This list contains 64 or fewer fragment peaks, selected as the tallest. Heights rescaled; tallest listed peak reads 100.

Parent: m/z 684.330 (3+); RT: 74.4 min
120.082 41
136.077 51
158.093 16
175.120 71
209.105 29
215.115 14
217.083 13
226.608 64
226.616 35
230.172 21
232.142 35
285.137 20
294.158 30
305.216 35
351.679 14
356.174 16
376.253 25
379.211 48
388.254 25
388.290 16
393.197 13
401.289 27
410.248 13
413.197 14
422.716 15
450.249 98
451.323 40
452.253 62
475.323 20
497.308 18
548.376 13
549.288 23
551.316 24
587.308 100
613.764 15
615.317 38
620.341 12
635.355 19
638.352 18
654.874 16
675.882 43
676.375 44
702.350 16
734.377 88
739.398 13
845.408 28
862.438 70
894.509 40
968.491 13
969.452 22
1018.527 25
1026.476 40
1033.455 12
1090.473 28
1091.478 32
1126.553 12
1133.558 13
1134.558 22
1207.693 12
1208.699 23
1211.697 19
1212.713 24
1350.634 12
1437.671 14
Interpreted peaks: y1 +R at 175.120, y2 +G at 232.142, y3 +F at 379.211, y4 +A at 450.249, y5 +H at 587.308, y5^2+ at 294.158, y6 +F at 734.377, y7 +Q at 862.438, y9 +GV at 1018.527, y10 +D at 1133.558, b1 +(+304.21)-M(+15.99) at 452.253, b2 +Y at 615.317, b3 +S at 702.350, b6 +TDD at 1033.455, b7 +G at 1090.473, y1-NH3 at 158.093, y2-NH3 at 215.115, y7-NH3 at 845.408, b2-CH4SO at 551.316, b3-CH4SO at 638.352, b4-CH4SO at 739.398, b6-CH4SO at 969.452, b7-CH4SO at 1026.476, internal-HA at 209.105, internal-TD at 217.083, internal-FH at 285.137, internal-FHA at 356.174, internal-QFH at 413.197, imm. F at 120.082, imm. Y at 136.077, whole tag at 305.216, b7 isotope at 1091.478
Leading candidate: (+304.21)-M(+15.99)YSTDDGVQFHAFGR (confidence 0.99)
Chemical formula: C84[13C]7H132N22[15N]2O28S
Calculated mass: 2049.9539 Da
Share of listed intensity explained: 62%
Bond coverage: 13 of 14
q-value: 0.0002
Source protein: 116 kDa U5 small nuclear ribonucleoprotein component (Eftud2, O08810)
Position in protein: 480-494
Observed mass: 2049.968 Da

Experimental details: The sample was sourced from Mus musculus. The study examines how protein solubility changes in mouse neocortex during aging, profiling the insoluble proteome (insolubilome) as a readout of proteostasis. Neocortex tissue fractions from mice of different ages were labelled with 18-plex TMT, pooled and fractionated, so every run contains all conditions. Recorded for this sample: run type: fraction series; material: neocortex; fraction: basic pH fraction 64. The digestion used trypsin. Instrument: Orbitrap Exploris 480, HCD.